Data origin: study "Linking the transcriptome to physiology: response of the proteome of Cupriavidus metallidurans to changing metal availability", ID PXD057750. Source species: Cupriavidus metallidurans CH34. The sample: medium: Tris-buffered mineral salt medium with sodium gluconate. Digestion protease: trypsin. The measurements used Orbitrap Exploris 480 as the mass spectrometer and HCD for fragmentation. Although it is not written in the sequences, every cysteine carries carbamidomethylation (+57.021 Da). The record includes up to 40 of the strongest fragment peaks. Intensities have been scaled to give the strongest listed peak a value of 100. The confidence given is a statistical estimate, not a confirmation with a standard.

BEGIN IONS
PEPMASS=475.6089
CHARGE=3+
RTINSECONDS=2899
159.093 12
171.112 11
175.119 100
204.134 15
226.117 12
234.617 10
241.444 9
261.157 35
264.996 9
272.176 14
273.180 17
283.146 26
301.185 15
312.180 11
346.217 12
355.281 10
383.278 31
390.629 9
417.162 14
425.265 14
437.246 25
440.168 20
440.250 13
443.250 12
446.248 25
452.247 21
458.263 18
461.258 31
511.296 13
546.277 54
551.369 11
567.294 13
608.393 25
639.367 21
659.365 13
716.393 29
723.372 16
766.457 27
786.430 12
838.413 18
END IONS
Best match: RLIPAGTGLAYHR
Certainty: high, 99%
Alternatives: nothing close
Chemical formula: C64H105N21O16; Calculated monoisotopic mass: 1423.8048 Da; Error: +0.0 ppm; Share of listed intensity explained: 41%; Bonds covered: 8 of 12; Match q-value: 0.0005; Species: Cupriavidus metallidurans; Neutral mass: 1423.805 Da; Order taken from the database: R1-I3, P4-A5, A10-Y11
Fragment matches: [(171.112, "int(GL)"), (175.119, "y1"), (312.180, "y2"), (346.217, "b7-H2O++"), (355.281, "a3"), (383.278, "b3"), (546.277, "y4"), (551.369, "b5"), (608.393, "b6"), (659.365, "y5"), (716.393, "y6"), (766.457, "b8")]